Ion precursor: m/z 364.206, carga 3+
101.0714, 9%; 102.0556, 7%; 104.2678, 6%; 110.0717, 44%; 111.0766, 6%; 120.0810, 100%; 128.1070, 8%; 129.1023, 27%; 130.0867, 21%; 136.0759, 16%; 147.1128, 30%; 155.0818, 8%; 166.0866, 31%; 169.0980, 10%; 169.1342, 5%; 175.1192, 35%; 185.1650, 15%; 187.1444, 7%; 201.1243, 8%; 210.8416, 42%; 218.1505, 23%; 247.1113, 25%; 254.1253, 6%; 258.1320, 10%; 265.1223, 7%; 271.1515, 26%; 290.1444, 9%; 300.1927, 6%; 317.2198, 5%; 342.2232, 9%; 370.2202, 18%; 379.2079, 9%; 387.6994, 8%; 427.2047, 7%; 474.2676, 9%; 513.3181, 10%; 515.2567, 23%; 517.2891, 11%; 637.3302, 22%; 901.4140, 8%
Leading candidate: NRVFQEVAK (very strong)
Share of listed intensity explained: 46%
Cleavages seen: 6 of 8
Protein's organism: Bacillus subtilis
Neutral mass: 1089.596 Da
Residues whose order the peaks leave open: N1-R2, Q5-E6
Peak annotations:
120.08,immonium F
147.11,y1
129.10,y1-H2O
271.15,b2
218.15,y2
130.09,y1-NH3
370.22,b3
517.29,b4
342.22,a3
101.07,immonium Q
201.12,y2-NH3
387.70,b6^2
102.06,immonium E
300.19,y3-NH3
254.13,b2-NH3
317.22,y3

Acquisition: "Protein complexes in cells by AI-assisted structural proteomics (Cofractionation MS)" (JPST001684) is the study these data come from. Biological source: Bacillus subtilis subsp. subtilis str. 168. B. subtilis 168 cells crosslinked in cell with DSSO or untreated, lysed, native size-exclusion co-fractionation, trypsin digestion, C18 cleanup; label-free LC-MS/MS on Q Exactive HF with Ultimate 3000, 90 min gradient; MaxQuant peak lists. Sample conditions: strain: 168. Cleavage enzyme: trypsin.